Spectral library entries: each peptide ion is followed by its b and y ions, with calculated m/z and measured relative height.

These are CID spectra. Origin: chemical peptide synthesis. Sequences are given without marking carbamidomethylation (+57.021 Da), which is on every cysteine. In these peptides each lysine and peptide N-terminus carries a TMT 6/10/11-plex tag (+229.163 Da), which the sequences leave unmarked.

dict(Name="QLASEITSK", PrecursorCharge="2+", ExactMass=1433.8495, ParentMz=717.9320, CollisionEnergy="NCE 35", Mz=[358.229,376.276,463.308,471.313,542.350,564.355,629.382,677.440,758.425,806.482,871.509,893.514,964.551,972.556,1059.588,1077.635], intensity=[889,280,380,779,699,819,280,739,809,300,500,969,999,260,120,929], label=["b1","y1","y2","b2","b3","y3","b4","y4","b5","y5","b6","y6","y7","b7","b8","y8"])

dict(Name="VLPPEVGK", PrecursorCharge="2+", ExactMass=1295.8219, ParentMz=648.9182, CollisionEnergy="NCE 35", Mz=[329.239,376.276,379.734,428.260,433.297,442.323,484.803,532.366,539.375,661.408,758.461,765.471,855.514,864.539,968.598], intensity=[380,20,30,180,70,599,10,100,20,40,130,50,999,30,220], label=["b1","y1","y5++","y6++","y2","b2","y7++","y3","b3","y4","y5","b5","y6","b6","y7"])

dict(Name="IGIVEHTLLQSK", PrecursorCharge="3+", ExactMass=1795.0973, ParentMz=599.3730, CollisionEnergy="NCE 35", Mz=[343.254,352.729,376.276,400.276,439.768,459.795,463.308,490.292,513.360,528.324,546.834,591.366,603.376,612.428,642.380,667.406,704.450,710.922,727.432,741.471,817.534,878.530,918.582,979.577,1092.661], intensity=[40,20,290,20,519,40,999,929,80,120,729,759,250,190,20,869,839,210,30,400,350,130,140,20,10], label=["b1","y4++","y1","b2","b6++","y6++","y2","b7++","b3","y7++","b8++","y3","b9++","b4","y9++","b10++","y4","b11++","y11++","b5","y5","b6","y6","b7","b8"])

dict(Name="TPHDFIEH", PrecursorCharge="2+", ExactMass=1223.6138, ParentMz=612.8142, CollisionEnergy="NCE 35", Mz=[273.140,285.119,331.218,340.682,398.203,399.182,414.216,428.271,447.709,470.758,535.279,545.272,565.330,660.299,680.357,797.358,827.425,894.410,940.509,1069.552], intensity=[20,140,160,190,90,40,400,20,90,230,789,500,410,60,599,10,260,200,689,999], label=["y4++","y2","b1","b4++","y3","y6++","b5++","b2","y7++","b6++","b7++","y4","b3","y5","b4","y6","b5","y7","b6","b7"])

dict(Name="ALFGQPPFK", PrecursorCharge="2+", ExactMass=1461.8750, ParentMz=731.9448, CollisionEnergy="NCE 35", Mz=[301.207,359.228,376.276,414.291,523.344,561.360,618.381,620.397,717.450,746.440,843.493,845.508,902.530,1049.598,1087.614,1162.682], intensity=[110,10,60,160,30,180,150,120,999,599,20,20,170,160,30,70], label=["b1","y4++","y1","b2","y2","b3","b4","y3","y4","b5","b6","y5","y6","y7","b8","y8"])

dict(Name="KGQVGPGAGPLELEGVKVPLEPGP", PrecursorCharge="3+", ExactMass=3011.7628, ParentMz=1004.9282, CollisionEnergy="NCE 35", Mz=[541.840,577.358,587.428,605.869,609.324,708.393,710.937,772.508,775.459,796.958,832.001,871.577,896.522,902.027,925.033,928.598,930.538,974.567,1043.093,1065.651,1071.604,1082.672,1153.709,1164.719,1202.730,1210.731,1221.740,1251.257,1307.784,1350.783,1372.320,1420.868,1463.867,1792.037], intensity=[20,40,10,40,90,50,40,10,150,30,110,80,180,10,50,40,20,180,10,80,10,20,440,20,999,20,60,30,120,20,939,10,20,10], label=["b7++","b8++","b1","b9++","y6","y7","b11++","b3","b12++","y13++","b13++","b4","b14++","y15++","b15++","b5","y16++","b16++","y19++","y8","y20++","b7","b8","y9","b18++","b9","y10","b19++","b10","y11","b21++","b11","y12","b14"])

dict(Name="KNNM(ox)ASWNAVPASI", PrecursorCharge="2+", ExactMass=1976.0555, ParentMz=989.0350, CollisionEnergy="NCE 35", Mz=[387.224,653.853,710.874,746.393,795.927,879.972,923.488,1033.586,1120.619,1306.698,1491.778,1590.846], intensity=[70,20,100,390,999,60,50,10,10,20,20,180], label=["y4","b7++","b8++","b9++","b10++","b12++","b13++","b5","b6","b7","b9","b10"])

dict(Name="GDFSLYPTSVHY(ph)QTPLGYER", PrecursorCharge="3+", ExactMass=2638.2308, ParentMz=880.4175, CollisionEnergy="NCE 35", Mz=[287.192,304.162,319.169,367.695,402.219,418.219,467.225,482.248,524.246,549.287,603.763,636.319,637.330,672.293,717.367,721.827,734.383,749.403,765.343,815.867,835.431,838.882,864.393,902.911,912.466,945.925,953.435,963.489,1002.467,1009.519,1045.983,1058.503,1087.014,1110.567,1119.517,1168.546,1177.031,1197.599,1206.519,1233.067,1296.667,1343.578,1433.726,1442.646,1529.678,1630.726,1727.779,1804.814], intensity=[20,70,50,10,200,30,50,20,140,80,50,240,110,599,290,280,809,679,350,380,450,569,909,360,999,270,160,320,100,60,70,130,100,230,160,60,60,130,480,170,230,270,30,60,50,10,60,10], label=["b1","y2","y5++","y6++","b2","y7++","y3","y8++","y4","b3","y9++","b4","y5","y10++","b11++","y11++","y6","b5","y12++","y13++","y7","b12++","y14++","b13++","b6","y15++","b14++","y8","y16++","b7","y17++","b16++","b17++","b8","y18++","b18++","y19++","b9","y9","b19++","b10","y10","b11","y11","y12","y13","y14","b13"])

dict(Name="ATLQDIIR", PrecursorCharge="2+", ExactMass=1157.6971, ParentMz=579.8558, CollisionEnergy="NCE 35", Mz=[175.119,288.203,301.207,322.690,401.287,402.255,515.339,516.314,643.398,644.373,757.457,758.425,858.504,871.509,984.593], intensity=[110,30,70,20,799,270,80,70,70,60,60,999,120,250,180], label=["y1","y2","b1","y5++","y3","b2","b3","y4","b4","y5","y6","b5","y7","b6","b7"])

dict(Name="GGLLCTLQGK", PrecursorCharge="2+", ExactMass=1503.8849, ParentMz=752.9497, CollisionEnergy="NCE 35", Mz=[287.192,344.213,376.276,433.297,457.297,561.356,570.381,674.440,730.412,775.488,831.460,935.518,944.544,1048.602,1072.602,1129.624,1161.686,1218.708], intensity=[100,250,220,799,729,639,729,599,849,539,470,999,539,679,719,240,110,160], label=["b1","b2","y1","y2","b3","y3","b4","y4","b5","y5","b6","y6","b7","y7","b8","b9","y8","y9"])

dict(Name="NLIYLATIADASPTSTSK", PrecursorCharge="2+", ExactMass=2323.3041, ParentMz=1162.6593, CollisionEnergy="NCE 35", Mz=[344.213,376.276,457.297,463.308,564.355,570.381,651.387,733.445,752.435,846.529,849.488,917.566,936.520,991.056,1007.557,1018.613,1122.584,1131.698,1193.621,1202.735,1306.705,1317.762,1388.799,1407.753,1475.831,1478.790,1591.874,1673.931,1754.937,1868.021,1981.105], intensity=[70,40,260,70,50,450,80,509,30,529,629,579,410,40,809,360,370,90,999,260,280,420,180,420,190,390,180,10,230,50,10], label=["b1","y1","b2","y2","y3","b3","y4","b4","y5","b5","y6","b6","y7","y17++","y8","b7","y9","b8","y10","b9","y11","b10","b11","y12","b12","y13","y14","b14","y15","y16","y17"])

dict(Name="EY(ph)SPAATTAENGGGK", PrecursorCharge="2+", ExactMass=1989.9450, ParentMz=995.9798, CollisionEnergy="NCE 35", Mz=[359.213,376.276,433.297,490.319,532.283,547.340,602.242,603.320,661.383,689.274,695.362,786.327,790.426,816.877,857.364,861.463,928.401,962.510,1029.449,1063.558,1130.497,1134.595,1201.534,1205.632,1302.685,1330.577,1389.717,1444.620,1501.641,1558.662,1615.684,1632.747], intensity=[190,130,150,200,20,569,310,50,969,509,20,70,440,50,759,549,809,749,60,819,50,679,60,100,999,539,290,310,110,100,130,150], label=["b1","y1","y2","y3","y9++","y4","b2","y11++","y5","b3","y13++","b4","y6","y14++","b5","y7","b6","y8","b7","y9","b8","y10","b9","y11","y12","b10","y13","b11","b12","b13","b14","y14"])

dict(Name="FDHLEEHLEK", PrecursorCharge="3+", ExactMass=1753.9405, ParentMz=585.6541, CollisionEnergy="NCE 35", Mz=[315.166,371.708,376.276,377.239,378.234,436.229,442.756,492.266,500.750,505.318,507.277,563.819,569.280,618.402,625.822,629.324,632.348,690.343,742.409,755.461,871.451,884.504,1000.494,1013.547], intensity=[60,40,310,70,460,150,220,470,320,999,90,110,709,749,460,170,569,270,110,130,290,60,260,30], label=["b3++","b4++","y1","b1","y4++","b5++","y5++","b2","b6++","y2","y6++","y7++","b7++","y3","b8++","b3","y8++","b9++","b4","y4","b5","y5","b6","y6"])